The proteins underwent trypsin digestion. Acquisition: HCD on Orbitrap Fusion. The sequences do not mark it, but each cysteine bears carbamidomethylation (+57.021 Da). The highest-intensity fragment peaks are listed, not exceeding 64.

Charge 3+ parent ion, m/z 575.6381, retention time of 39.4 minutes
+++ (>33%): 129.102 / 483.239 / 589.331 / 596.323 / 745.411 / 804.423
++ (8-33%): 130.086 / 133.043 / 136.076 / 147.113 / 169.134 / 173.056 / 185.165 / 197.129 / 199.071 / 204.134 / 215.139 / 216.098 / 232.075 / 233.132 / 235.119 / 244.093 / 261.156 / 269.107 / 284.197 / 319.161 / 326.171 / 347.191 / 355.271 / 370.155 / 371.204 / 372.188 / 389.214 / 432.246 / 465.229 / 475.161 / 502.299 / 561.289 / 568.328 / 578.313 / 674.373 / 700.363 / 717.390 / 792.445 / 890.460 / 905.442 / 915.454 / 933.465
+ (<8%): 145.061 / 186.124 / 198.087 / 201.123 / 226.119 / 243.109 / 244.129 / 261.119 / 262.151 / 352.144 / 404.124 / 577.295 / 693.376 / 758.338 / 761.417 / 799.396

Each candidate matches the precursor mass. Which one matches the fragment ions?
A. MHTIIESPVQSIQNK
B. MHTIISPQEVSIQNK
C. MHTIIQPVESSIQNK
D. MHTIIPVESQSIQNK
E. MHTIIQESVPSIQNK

Answer: D, MHTIIPVESQSIQNK. Looking at matched b and y ions, we get 10 for A, 9 for B, 9 for C, 15 for D and 9 for E.

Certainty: very high
Interpreted peaks: 129.102 -> y1-H2O, 130.086 -> y1-NH3, 147.113 -> y1, 169.134 -> internal PV-CO, 197.129 -> internal PV, 198.087 -> internal SQ-H2O, 201.123 -> internal SI, 215.139 -> internal TI, 216.098 -> internal SQ, 243.109 -> internal QN, 244.129 -> y2-NH3, 261.156 -> y2, 269.107 -> b2, 326.171 -> internal PVE, 347.191 -> b6++, 352.144 -> b3-H2O, 370.155 -> b3, 371.204 -> y3-H2O, 372.188 -> y3-NH3, 389.214 -> y3, 465.229 -> b4-H2O, 483.239 -> b4, 502.299 -> y4, 568.328 -> a5, 578.313 -> b5-H2O, 589.331 -> y5, 596.323 -> b5, 693.376 -> b6, 700.363 -> y6-NH3, 717.390 -> y6, 792.445 -> b7, 804.423 -> y7, 915.454 -> y8-H2O, 933.465 -> y8